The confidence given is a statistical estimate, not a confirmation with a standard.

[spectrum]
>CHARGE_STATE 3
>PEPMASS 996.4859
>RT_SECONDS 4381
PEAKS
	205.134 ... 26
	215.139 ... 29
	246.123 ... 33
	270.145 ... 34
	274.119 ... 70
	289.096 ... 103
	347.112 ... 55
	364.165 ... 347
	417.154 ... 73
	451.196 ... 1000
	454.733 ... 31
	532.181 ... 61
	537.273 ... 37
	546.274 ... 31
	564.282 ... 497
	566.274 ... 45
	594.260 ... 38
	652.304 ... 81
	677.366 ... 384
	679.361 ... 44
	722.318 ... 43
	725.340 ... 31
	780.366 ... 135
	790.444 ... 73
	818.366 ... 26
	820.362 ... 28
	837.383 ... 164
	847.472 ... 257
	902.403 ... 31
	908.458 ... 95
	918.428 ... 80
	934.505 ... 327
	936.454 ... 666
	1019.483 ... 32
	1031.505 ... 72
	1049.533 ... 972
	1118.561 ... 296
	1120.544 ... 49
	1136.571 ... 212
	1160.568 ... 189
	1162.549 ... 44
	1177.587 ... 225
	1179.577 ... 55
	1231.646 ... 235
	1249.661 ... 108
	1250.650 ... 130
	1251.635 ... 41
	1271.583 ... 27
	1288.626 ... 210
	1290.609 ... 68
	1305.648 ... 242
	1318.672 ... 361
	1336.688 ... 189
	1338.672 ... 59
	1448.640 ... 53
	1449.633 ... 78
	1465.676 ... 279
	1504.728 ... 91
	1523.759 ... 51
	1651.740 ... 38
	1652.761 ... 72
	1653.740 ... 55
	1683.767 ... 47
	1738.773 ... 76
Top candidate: TLQGHDQGVLSLSWC[Carbamidomethyl]QQDSGLLLSC[Carbamidomethyl]GK, probability 0.99
Modified residues: carbamidomethylation on C15 and carbamidomethylation on C25; Chemical formula: C126H203N37O43S2; Calculated monoisotopic mass: 2986.4277 Da; Matched intensity: 86%; Cleavages seen: 20 of 26; Protein: Protein transport protein SEC31 (SMACR_06728, A0A8S8ZL78); Location: 248-274; Protein's organism: Sordaria macrospora; Neutral mass: 2986.436 Da; Residues the ladder does not order: T1-L2, Q3-H5, Q17-D18, C25-K27
Fragment matches: 364.165 = y3, 451.196 = y4, 564.282 = y5, 677.366 = y6, 790.444 = y7, 847.472 = y8, 934.505 = y9, 1177.587 = y11, 1305.648 = y12, 1465.676 = y13, 1651.740 = y14, 1738.773 = y15, 215.139 = b2, 537.273 = b5, 652.304 = b6, 780.366 = b7, 837.383 = b8, 936.454 = b9, 1049.533 = b10, 1136.571 = b11, 1249.661 = b12, 1336.688 = b13, 546.274 = y5-H2O, 1160.568 = y11-NH3, 1288.626 = y12-NH3, 1448.640 = y13-NH3, 820.362 = b8-NH3, 1118.561 = b11-H2O, 1231.646 = b12-H2O, 1318.672 = b13-H2O, 908.458 = a9, 246.123 = internal-SW-CO, 274.119 = internal-SW, 289.096 = internal-C[Carbamidomethyl]Q, 417.154 = internal-C[Carbamidomethyl]QQ, 532.181 = internal-C[Carbamidomethyl]QQD, 1449.633 = y13-NH3 isotope

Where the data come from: The sample was taken from Sordaria macrospora. Sample conditions: strain: R19027 (wild type); genotype: wild type; genome: PRJNA391581; material: mycelium; time: 7 days; medium: BMM liquid medium; method: trypsin digestion, pH 8. Proteins were proteolysed with trypsin.